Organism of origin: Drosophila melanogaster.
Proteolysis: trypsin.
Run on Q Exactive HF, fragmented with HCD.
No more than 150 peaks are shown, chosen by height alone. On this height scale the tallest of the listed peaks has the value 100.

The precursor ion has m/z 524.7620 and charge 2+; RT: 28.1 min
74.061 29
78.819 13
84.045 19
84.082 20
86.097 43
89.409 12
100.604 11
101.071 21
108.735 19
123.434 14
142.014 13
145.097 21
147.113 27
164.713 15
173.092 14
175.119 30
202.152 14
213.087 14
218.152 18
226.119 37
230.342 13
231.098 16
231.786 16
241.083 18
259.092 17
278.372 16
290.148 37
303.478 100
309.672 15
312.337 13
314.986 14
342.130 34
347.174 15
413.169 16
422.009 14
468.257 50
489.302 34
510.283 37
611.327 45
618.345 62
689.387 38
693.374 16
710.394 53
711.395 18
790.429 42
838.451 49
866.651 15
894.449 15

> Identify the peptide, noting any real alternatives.
EETAESALAK
Match confidence: very strong

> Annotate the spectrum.
y6+ at 618.345, Imm-L/I at 86.097, y8+ at 790.429, y7+ at 689.387, y5+ at 489.302, b3-H2O+ at 342.130, Imm-T at 74.061, y1+ at 147.113, Imm-K-NH3 at 84.082, Imm-E-H2O at 84.045, y2+ at 218.152, b2-H2O+ at 241.083, b2+ at 259.092, a2+ at 231.098, b4-H2O+ at 413.169